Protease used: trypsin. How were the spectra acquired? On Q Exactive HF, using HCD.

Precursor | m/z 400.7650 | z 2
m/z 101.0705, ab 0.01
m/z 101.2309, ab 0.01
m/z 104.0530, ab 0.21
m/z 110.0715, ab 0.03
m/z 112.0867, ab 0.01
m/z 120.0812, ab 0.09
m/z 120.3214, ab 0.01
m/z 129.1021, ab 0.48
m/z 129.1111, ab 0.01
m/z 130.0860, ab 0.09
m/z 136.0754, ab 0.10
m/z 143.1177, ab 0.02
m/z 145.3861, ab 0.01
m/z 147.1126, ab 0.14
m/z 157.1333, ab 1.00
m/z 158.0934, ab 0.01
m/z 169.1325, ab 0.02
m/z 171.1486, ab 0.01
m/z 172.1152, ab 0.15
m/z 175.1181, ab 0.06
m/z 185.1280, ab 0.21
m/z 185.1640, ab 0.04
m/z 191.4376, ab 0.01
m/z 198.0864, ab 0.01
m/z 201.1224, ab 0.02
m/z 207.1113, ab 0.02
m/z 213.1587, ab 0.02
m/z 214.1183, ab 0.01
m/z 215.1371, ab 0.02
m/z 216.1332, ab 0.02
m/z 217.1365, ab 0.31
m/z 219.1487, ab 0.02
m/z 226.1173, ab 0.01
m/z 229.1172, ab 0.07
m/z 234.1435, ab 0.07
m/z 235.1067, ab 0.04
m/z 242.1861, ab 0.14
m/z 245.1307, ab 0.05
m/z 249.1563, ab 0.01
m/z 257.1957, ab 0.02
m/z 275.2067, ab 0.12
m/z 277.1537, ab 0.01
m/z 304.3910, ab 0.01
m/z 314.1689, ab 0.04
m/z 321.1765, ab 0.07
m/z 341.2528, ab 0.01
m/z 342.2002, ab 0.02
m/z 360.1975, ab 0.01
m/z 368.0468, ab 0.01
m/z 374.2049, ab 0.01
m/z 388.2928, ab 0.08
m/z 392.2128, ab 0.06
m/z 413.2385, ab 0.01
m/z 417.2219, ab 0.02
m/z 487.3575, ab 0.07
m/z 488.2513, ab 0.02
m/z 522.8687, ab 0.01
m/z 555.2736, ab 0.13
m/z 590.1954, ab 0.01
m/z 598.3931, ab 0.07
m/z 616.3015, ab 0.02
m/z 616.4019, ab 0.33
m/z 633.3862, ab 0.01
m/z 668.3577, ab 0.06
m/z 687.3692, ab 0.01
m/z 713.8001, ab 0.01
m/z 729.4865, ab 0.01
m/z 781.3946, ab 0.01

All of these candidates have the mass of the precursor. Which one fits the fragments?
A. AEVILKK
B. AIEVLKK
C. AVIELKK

Select B (AIEVLKK).

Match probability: 0.99
Fragment assignments: [(129.1021, "y1-18"), (130.0860, "y1-17"), (147.1126, "y1"), (157.1333, "a2"), (185.1280, "b2"), (185.1640, "internal-VL-28"), (201.1224, "internal-EV-28"), (213.1587, "internal-VL"), (229.1172, "internal-EV"), (242.1861, "internal-LK"), (257.1957, "y2-18"), (275.2067, "y2"), (314.1689, "b3"), (341.2528, "internal-VLK"), (342.2002, "internal-IEV"), (388.2928, "y3"), (413.2385, "b4"), (487.3575, "y4"), (598.3931, "y5-18"), (616.4019, "y5"), (729.4865, "y6")]
Further peaks fit a co-eluting peptide: MLYASSK/2 at m/z 400.20, with y2 234.1435, b2 245.1307, y3 321.1765, y4 392.2128, y5 555.2736, y6 668.3577